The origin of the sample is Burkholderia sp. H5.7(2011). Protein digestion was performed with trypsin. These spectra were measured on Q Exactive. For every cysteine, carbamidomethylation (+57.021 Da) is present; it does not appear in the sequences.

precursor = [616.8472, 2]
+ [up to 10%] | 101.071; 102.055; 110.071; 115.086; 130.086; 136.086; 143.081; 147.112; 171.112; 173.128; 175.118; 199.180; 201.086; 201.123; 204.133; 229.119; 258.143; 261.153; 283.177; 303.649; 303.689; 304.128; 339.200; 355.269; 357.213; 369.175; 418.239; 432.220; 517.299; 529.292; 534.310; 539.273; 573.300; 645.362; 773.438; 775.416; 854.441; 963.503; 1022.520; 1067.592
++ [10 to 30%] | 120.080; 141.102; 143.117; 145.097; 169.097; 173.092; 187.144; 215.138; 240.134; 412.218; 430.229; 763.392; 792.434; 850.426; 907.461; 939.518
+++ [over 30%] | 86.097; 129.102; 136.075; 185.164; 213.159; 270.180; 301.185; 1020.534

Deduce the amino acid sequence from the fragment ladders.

In neutral form, the 2+ precursor at m/z 616.8472 has a mass of 1231.680 Da.

y-ion ladder, read starting at the C-terminus, from H2O plus a proton (19.018):
y1 147.112: +128.094 = K
y2 204.133: +57.021 = G
y3 301.185: +97.052 = P
y4 430.229: +129.044 = E
y5 529.292: +99.063 = V
y7 763.392: +234.100 = a gap (could be A + Y, or F + S, or H + P, in either order)
y8 850.426: +87.034 = S
y9 963.503: +113.077 = L/I
y10 1020.534: +57.031 = G
How far from the last y ion to MH+? 212.15 = a gap (could be L/I + V, in either order)

b series, N-terminal end first, starting from the mass of a proton (1.007):
b2 213.159: +212.152 = a gap (could be L/I + V, in either order)
b3 270.180: +57.021 = G

So far the sequence reads <gap 212.152>GLS<gap 234.100>VEPGK, with masses in place of the unread parts. Leu and Ile weigh the same, so both are written L.

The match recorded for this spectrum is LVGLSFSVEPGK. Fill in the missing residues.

Gap 212.152 -> LV (212.152)
Gap 234.100 -> FS (234.100)
Total: 1231.681 Da calculated, 1231.680 Da from the precursor.

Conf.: 0.99
Peak annotations:
86.097	immonium L/I
102.055	immonium E
120.080	immonium F
129.102	y1-H2O
130.086	y1-NH3
143.117	internal GL-CO
147.112	y1
171.112	internal GL
173.128	internal LS-CO
185.164	a2
201.123	internal LS
204.133	y2
213.159	b2
229.119	internal VE
240.134	internal GLS-H2O
258.143	internal GLS
270.180	b3
283.177	y3-H2O
301.185	y3
357.213	internal VGLS
412.218	y4-H2O
430.229	y4
529.292	y5
763.392	y7
850.426	y8
963.503	y9
1020.534	y10